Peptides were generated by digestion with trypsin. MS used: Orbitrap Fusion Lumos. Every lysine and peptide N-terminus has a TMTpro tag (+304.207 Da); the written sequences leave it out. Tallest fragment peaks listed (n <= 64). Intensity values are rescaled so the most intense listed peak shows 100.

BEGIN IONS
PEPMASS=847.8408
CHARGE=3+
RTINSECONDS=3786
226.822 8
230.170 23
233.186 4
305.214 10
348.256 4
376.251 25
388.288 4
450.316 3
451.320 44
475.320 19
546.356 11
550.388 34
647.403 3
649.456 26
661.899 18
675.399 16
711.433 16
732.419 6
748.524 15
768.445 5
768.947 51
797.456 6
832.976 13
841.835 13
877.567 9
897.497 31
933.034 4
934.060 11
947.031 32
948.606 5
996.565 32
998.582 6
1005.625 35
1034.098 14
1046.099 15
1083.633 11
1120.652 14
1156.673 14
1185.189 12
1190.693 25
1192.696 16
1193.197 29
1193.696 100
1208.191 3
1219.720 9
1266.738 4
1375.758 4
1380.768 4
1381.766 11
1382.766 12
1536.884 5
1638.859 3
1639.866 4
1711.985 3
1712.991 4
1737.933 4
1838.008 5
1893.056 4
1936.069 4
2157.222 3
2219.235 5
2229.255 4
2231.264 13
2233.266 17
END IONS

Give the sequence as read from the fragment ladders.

In neutral form, the 3+ precursor at m/z 847.8408 has a mass of 2540.501 Da.

Take water plus a proton (19.018) as the start and read the y series from the C-terminus:
y1 451.320: +432.302 = K(+304.21)
y2 550.388: +99.068 = V
y3 649.456: +99.068 = V
y4 748.524: +99.068 = V
y5 877.567: +129.043 = E
y6 948.606: +71.039 = A
y7 1005.625: +57.019 = G
y8 1120.652: +115.027 = D
y9 1219.720: +99.068 = V
Last y ion to whole peptide (MH+): 1321.79 = an unread stretch

In the b series, reading runs from the N-terminus and begins at a proton (1.007):
b1 376.251: +375.244 = A with the terminal +304.21
b2 475.320: +99.069 = V
b3 546.356: +71.036 = A
b4 675.399: +129.043 = E
b5 732.419: +57.020 = G
b 1536.884: +804.465 = an unread stretch
b 1893.056: +356.172 = an unread stretch
Final b -> MH+ less water: 630.44 = an unread stretch

Between the cleavages of b 732.419 and y 1219.720, by the precursor mass: 590.38 = an unread stretch

From these steps alone: AVAEG(590.38 Da)VDGAEVVVK.

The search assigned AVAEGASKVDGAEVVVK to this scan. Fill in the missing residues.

590.38: ASK(+304.21), 590.371 by calculation
Whole peptide: calculated 2540.500 Da, measured 2540.501.

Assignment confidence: confident, 99%
Assignments:
ion	m/z
b10(2+)	768.947
y1	451.320
y7	1005.625
y2	550.388
b14(2+)	947.031
b15(2+)	996.565
b13(2+)	897.497
y3	649.456
b1	376.251
b2	475.320
b8(2+)	661.899
b9(2+)	711.433
b4	675.399
y4	748.524
b16(2+)	1046.099
y8	1120.652
y15(2+)	1034.098
b12(2+)	832.976
precursor-H2O(3+)	841.835
y16(2+)	1083.633
b3	546.356
y13(2+)	934.060
whole tag	305.214
y5	877.567
y9	1219.720
y14(2+)	998.582
b5	732.419
b11(2+)	797.456
b10	1536.884
y6	948.606
a1	348.256
b14	1893.056
a4	647.403